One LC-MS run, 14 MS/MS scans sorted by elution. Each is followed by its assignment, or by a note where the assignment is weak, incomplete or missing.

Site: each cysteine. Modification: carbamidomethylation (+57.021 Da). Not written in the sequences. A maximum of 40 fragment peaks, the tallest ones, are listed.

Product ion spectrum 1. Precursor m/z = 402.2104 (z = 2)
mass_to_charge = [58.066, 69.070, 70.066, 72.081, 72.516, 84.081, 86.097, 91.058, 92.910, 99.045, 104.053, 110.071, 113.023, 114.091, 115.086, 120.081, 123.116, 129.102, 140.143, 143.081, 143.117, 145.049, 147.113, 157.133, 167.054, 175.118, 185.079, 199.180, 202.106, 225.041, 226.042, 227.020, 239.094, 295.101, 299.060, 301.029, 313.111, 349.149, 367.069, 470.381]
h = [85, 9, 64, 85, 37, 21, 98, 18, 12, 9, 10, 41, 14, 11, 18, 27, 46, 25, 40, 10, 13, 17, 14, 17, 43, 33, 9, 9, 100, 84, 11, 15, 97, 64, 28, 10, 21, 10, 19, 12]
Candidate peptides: none found

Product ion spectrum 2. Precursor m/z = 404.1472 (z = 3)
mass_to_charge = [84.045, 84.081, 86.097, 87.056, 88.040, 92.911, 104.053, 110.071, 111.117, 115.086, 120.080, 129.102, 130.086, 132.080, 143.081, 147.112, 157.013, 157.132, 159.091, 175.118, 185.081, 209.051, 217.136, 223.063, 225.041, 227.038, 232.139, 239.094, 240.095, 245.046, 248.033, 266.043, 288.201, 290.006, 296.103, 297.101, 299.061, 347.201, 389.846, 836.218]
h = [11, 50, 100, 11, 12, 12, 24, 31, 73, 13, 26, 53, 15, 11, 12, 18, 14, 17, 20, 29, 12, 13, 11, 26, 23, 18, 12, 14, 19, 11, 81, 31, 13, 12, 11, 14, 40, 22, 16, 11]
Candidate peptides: no confident match

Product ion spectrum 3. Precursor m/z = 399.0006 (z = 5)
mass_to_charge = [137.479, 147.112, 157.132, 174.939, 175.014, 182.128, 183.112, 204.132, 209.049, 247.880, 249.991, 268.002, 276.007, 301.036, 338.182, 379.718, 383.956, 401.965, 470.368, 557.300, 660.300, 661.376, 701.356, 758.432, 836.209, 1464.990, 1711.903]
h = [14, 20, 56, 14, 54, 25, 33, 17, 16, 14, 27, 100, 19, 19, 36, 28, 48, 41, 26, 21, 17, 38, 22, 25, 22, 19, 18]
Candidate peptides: unassigned

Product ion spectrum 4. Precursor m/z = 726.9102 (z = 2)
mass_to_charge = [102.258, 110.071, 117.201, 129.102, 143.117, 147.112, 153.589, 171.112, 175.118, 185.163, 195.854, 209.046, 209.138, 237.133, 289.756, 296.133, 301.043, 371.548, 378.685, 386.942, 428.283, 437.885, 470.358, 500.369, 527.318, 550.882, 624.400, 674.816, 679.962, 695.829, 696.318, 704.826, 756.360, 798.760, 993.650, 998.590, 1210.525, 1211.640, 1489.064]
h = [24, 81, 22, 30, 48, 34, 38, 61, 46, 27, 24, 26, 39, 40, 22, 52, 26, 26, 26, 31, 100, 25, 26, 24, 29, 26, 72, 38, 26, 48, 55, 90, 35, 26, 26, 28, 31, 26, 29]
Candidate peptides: not identified

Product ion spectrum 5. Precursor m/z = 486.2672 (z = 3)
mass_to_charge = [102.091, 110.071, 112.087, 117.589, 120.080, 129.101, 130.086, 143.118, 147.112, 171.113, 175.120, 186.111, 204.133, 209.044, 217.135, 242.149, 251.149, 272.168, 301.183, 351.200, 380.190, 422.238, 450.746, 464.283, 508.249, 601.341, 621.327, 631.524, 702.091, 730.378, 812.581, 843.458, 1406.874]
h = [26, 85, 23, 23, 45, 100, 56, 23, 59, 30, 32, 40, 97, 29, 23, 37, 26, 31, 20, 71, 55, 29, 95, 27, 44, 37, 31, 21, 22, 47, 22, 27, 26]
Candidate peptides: unknown

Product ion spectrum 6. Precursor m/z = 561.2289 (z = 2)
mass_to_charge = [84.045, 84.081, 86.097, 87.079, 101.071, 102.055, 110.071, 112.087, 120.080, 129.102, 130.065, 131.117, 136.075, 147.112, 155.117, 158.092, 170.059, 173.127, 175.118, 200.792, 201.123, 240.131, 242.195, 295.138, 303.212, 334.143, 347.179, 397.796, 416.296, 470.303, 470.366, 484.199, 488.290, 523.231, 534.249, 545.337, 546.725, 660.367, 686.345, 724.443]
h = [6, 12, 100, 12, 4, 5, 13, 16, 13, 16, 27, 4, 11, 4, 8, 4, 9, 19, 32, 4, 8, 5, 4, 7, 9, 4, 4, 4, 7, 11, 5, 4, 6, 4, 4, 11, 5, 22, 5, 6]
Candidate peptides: unassigned

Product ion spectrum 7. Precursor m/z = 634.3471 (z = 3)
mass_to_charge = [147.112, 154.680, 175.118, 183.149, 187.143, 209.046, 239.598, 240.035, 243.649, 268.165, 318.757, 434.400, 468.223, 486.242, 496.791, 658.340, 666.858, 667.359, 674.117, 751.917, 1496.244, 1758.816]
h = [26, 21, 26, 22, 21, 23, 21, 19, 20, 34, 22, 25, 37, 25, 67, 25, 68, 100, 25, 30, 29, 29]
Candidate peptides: {"ADVLAVPQDGHPITVGRR": "60%"}
Interpreted peaks: 175.12 y1, 268.17 internal-AVP, 496.79 y9^2, 658.34 y12-NH3^2, 666.86 y12^2, 667.36 y12^2 isotope, 751.92 y14^2

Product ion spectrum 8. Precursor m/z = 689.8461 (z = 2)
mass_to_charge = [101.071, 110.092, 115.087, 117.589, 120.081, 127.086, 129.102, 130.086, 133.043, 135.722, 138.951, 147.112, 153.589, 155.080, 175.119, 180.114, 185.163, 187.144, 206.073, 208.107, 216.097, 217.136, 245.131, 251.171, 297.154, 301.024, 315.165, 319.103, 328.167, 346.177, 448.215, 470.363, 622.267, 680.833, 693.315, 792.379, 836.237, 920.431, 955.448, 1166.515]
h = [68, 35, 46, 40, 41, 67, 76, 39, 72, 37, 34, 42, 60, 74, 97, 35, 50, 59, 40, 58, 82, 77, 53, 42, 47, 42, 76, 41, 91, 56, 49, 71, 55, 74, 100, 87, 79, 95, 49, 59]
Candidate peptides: {"MLTIQVASSGTDR": "90%"}
Interpreted peaks: 101.07 imm. Q, 175.12 y1, 217.14 a2, 245.13 b2, 328.17 b3-H2O, 346.18 b3, 448.22 y4, 622.27 y6, 680.83 prec-H2O^2, 693.32 y7, 792.38 y8, 920.43 y9

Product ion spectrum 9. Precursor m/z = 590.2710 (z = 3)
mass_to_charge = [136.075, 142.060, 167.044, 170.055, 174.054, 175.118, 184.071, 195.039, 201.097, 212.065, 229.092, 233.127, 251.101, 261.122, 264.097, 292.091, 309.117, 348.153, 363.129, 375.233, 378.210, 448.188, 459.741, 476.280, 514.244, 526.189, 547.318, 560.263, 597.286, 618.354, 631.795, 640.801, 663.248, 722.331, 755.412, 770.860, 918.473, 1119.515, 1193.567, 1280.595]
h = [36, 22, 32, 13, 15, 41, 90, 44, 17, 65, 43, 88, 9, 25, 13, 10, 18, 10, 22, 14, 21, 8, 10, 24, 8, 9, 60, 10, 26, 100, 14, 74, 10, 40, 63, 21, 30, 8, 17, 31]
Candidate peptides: not identified

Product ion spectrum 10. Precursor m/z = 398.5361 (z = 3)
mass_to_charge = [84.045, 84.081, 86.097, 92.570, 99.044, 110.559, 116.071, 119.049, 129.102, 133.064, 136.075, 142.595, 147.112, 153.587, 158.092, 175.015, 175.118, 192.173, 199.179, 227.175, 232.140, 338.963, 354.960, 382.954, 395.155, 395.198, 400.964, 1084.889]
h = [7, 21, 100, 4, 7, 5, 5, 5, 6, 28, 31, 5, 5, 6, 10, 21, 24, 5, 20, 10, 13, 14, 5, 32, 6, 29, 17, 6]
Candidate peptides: no reliable match

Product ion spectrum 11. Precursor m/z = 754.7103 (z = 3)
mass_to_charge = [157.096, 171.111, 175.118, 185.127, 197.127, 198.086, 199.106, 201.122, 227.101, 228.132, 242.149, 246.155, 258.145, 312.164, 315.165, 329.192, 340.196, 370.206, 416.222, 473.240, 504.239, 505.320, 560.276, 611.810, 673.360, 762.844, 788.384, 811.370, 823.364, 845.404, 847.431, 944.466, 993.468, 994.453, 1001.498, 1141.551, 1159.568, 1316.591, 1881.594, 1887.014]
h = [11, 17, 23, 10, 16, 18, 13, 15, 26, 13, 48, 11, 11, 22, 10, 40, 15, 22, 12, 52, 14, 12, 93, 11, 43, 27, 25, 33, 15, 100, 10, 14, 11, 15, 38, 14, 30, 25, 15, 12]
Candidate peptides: no reliable match

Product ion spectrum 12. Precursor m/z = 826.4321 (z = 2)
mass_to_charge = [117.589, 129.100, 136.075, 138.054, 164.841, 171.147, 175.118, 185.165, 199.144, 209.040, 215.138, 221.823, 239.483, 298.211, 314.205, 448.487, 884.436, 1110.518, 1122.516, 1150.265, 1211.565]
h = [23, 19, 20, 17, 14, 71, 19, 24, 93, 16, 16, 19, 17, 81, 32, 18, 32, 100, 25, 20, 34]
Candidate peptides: unassigned

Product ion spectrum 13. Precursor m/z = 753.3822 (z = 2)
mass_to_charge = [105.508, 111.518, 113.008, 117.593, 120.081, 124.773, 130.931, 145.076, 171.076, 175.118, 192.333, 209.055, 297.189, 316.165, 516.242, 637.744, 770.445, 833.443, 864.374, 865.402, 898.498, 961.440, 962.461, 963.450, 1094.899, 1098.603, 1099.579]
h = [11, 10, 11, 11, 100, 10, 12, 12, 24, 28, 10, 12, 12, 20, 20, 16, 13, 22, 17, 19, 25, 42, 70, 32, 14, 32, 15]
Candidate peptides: unassigned

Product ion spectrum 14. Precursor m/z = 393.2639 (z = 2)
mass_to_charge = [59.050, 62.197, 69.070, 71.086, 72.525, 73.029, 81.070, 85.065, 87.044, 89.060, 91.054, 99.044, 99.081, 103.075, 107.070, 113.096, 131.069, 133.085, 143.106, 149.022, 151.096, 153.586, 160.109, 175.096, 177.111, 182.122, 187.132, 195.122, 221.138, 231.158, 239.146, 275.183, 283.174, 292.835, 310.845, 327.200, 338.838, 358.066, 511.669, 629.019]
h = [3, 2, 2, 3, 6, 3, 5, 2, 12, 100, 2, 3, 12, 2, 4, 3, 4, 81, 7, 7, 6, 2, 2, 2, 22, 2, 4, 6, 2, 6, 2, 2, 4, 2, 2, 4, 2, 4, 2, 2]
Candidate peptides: unassigned

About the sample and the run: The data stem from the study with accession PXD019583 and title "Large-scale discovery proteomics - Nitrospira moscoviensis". The sample comes from Nitrospira moscoviensis. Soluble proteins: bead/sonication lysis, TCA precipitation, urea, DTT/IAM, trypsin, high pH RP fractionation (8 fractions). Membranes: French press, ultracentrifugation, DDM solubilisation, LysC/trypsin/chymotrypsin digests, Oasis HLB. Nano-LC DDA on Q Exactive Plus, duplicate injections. Experimental condition: run type: fraction series; strain: M-1; genome: NZ_CP011801.1; material: cells; medium: NOB mineral salts medium with nitrite; setting: membrane bioreactor, steady state; extract: soluble protein fraction, high pH reversed-phase fractionated; fraction: high pH fraction 5. enzyme=trypsin.